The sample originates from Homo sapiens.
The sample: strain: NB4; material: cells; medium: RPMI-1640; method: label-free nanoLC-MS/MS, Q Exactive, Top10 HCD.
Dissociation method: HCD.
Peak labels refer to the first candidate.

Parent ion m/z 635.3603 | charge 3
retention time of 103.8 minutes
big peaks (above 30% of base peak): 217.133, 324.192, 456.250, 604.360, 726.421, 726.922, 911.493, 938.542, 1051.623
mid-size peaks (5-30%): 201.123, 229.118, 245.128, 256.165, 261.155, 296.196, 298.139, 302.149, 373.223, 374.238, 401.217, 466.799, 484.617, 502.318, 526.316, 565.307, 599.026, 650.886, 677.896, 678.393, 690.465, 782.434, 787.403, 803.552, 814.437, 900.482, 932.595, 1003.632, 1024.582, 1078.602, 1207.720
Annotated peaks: y(2) 261.155 | y(3) 374.238 | y(8) 938.542 | y(9) 1051.623 | y(9)++ 526.316 | y(11) 1207.720 | y(11)++ 604.360 | y(12)++ 677.896 | y(13)++ 726.421 | b(3) 324.192 | y(14)-NH3++ 782.434 | a(3) 296.196 | int PFG 302.149 | int PFGV 401.217 | y(12)++ isotope 678.393 | y(13)++ isotope 726.922
Plausible peptides:
#1 (pyro)-QLVEPFGVISNHLILNK, 0.99
Modifications: cyclisation to pyroglutamate on the N-terminus; Formula: C89H142N22O24; Explained intensity: 45%; Bond coverage: 8 of 16; Protein match: Matrin-3 (MATR3, P43243); Precursor neutral mass: 1903.059 Da